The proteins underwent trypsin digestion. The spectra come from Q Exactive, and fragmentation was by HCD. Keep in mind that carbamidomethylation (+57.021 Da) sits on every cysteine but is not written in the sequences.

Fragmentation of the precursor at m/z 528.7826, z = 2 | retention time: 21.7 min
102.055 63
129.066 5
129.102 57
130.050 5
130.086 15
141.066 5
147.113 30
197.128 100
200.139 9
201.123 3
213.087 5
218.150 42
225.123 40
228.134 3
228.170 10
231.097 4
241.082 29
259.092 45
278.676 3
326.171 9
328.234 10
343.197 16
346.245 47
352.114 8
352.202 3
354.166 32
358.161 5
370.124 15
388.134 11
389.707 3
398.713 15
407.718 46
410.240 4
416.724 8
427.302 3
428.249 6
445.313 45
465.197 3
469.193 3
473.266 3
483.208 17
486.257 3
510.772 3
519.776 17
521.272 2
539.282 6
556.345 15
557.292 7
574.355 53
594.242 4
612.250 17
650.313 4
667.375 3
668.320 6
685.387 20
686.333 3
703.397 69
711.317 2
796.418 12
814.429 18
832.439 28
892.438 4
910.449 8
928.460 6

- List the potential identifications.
  (pyro)-QLEEEVKAK 99%

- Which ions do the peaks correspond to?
  - a2, 197.128
- y6, 703.397
- E immonium, 102.055
- y1-H2O, 129.102
- y5, 574.355
- y3, 346.245
- y7-H2O++, 407.718
- y4, 445.313
- int EE, 259.092
- y2, 218.150
- b2, 225.123
- b3, 354.166
- y1, 147.113
- int EE-H2O, 241.082
- y7, 832.439
- y6-H2O, 685.387
- y7-H2O, 814.429
- b4, 483.208
- precursor-H2O++, 519.776
- b5, 612.250
- y6-H2O++, 343.197
- y5-H2O, 556.345
- y1-NH3, 130.086
- int EEE-H2O, 370.124
- int EEE, 388.134
- int VK, 228.170
- y3-H2O, 328.234
- y2-H2O, 200.139
- a3, 326.171
- b8, 910.449
- y7++, 416.724
- int EVKA, 428.249
- int EEV, 358.161
- int EE-CO, 231.097
- b5-H2O, 594.242
- b8-H2O, 892.438
- y6++, 352.202
- b4-H2O, 465.197
- y4-H2O, 427.302
- y5-H2O++, 278.676
- y2-NH3, 201.123
- int EEVK, 486.257
- y8++, 473.266
- b6, 711.317

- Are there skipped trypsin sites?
  The peptide has 1, after K7.

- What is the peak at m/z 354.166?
  The peak at m/z 354.166 comes from b3, that is, the first 3 residues (QLE), charge 1+.

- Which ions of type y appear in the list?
  y1, y2, y3, y4, y5, y6, y7 and y8.

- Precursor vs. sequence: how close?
  A theoretical m/z of 528.7822 puts the error at +0.7 ppm.